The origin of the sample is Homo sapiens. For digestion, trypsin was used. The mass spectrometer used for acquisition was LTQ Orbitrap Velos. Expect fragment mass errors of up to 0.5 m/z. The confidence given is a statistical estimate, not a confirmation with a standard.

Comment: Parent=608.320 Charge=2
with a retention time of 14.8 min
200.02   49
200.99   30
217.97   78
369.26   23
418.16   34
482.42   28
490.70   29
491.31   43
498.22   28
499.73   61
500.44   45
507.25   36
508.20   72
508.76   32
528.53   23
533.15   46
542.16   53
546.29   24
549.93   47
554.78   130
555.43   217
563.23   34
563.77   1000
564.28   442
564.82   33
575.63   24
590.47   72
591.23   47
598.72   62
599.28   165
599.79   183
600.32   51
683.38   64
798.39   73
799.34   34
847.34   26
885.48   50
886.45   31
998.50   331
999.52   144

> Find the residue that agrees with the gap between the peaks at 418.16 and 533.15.
They sit 114.99 apart, and that matches aspartate (D) (residue mass 115.03).

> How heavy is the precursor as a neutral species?
Subtract 1.00728 from the m/z and multiply the result by 2: 1214.625 Da.

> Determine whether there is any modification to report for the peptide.
No, there is none to report.

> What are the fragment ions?
563.77 = b10^2+, 998.50 = b9, 599.28 = prec-18^2+, 999.52 = b9 M+1, 554.78 = b10-18^2+, 217.97 = y2, 798.39 = b7, 683.38 = b6, 885.48 = b8, 200.02 = y2-18, 533.15 = y5, 418.16 = y4, 799.34 = b7 M+1, 886.45 = b8 M+1, 498.22 = b4, 847.34 = y8, 369.26 = b3

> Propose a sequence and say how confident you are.
  VLRENADSLQA, confident